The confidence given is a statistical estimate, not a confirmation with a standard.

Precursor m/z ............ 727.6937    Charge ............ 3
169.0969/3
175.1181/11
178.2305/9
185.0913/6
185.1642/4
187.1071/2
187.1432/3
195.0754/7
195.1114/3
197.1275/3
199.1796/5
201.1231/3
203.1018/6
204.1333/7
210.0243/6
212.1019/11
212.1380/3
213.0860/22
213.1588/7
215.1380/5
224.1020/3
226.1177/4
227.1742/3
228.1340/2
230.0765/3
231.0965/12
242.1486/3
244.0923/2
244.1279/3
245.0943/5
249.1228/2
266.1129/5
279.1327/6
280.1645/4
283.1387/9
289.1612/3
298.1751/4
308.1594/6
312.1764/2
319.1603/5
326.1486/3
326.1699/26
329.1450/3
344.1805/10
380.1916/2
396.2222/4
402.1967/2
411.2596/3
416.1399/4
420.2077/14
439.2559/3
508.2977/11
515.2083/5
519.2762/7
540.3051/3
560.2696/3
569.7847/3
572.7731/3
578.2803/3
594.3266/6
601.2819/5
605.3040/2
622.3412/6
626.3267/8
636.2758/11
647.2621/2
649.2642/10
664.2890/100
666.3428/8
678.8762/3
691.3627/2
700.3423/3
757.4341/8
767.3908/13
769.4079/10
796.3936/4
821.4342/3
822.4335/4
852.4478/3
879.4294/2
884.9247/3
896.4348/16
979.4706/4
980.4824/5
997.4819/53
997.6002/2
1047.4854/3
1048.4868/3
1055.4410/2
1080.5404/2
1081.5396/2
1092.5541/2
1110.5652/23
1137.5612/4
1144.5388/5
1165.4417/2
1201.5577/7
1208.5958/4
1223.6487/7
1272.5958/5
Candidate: NPAIQNTGIAGPMM[Oxidation]FNPVHR
Assignment confidence: uncertain, 55%
Runners-up: NPAIQNTGIAGPM[Oxidation]MFNPVHR - uncertain, 45%
Neutral mass: 2180.059 Da
Fragment matches for the leading candidate: {"y1": 175.1181, "y2": 312.1764, "y4": 508.2977, "y5": 622.3412, "y6": 769.4079, "y8": 1047.4854, "y9": 1144.5388, "y9^2": 572.7731, "y10": 1201.5577, "y10^2": 601.2819, "y11": 1272.5958, "b2": 212.1019, "b3": 283.1387, "b4": 396.2222, "b8": 796.3936, "y7-64": 852.4478, "y9-64": 1080.5404, "y10-64": 1137.5612, "y11-64": 1208.5958, "y16-17^2": 884.9247, "b2-17": 195.0754, "b3-17": 266.1129, "y8 isotope": 1048.4868, "y9-64 isotope": 1081.5396}

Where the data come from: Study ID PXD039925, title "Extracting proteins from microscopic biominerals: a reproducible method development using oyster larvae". Source organism: Magallana hongkongensis. enzyme=trypsin. Instrument: Orbitrap Fusion Lumos; fragmentation: HCD.